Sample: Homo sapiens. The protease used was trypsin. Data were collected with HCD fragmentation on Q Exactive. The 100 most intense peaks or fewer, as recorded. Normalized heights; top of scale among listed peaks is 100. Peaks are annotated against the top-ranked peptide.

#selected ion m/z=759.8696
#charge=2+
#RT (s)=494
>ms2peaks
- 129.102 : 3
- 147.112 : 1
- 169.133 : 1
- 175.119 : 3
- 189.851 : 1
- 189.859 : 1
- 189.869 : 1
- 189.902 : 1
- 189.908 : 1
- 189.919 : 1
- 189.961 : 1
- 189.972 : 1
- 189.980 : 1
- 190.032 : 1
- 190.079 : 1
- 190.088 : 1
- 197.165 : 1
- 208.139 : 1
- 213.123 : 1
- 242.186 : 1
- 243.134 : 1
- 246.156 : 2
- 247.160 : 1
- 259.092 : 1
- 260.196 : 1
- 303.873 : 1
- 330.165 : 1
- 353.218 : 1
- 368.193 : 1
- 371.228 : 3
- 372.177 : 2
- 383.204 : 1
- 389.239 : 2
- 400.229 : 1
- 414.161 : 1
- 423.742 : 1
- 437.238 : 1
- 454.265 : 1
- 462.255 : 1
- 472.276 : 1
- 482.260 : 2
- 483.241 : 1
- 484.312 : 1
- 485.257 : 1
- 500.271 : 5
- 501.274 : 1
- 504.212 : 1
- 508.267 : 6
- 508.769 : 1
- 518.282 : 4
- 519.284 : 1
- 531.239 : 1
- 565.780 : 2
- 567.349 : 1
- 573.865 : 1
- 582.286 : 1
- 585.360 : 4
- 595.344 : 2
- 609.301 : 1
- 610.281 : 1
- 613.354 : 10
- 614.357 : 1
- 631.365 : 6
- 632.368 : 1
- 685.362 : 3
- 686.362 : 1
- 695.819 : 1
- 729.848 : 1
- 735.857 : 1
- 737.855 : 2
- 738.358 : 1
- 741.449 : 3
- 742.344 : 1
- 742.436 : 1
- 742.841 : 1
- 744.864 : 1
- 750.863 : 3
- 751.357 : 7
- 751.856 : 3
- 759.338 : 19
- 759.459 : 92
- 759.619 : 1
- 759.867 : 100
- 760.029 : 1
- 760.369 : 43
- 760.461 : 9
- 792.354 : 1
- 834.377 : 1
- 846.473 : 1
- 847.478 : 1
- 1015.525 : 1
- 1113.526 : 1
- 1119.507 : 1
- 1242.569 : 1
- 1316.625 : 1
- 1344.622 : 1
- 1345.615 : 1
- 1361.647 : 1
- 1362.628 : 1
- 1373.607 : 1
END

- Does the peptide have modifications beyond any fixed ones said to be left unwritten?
  None.

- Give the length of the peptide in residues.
  Residue count: 13.

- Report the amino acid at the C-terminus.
  It is arginine (R).

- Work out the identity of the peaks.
  y1 (175.119), y3 (400.229), y6 (685.362), y9 (1015.525), y9^2 (508.267), y10^2 (565.780), y12^2 (695.819), b4 (504.212), b7 (834.377), b10 (1119.507), b12 (1344.622), y3-NH3 (383.204), y10-NH3 (1113.526), y11-NH3 (1242.569), y12-NH3 (1373.607), a12 (1316.625), p-H2O^2 (750.863), p-NH3^2 (751.357), p^2 (759.867), y9^2 iso1 (508.769), y6 iso1 (686.362), p-NH3^2 iso1 (751.856), p^2 iso1 (760.369), b12 iso1 (1345.615)

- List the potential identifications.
  KMEDSSRPSTPQR
Match probability: 98%

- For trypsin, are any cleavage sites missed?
  Yes: after K1 (1 in all).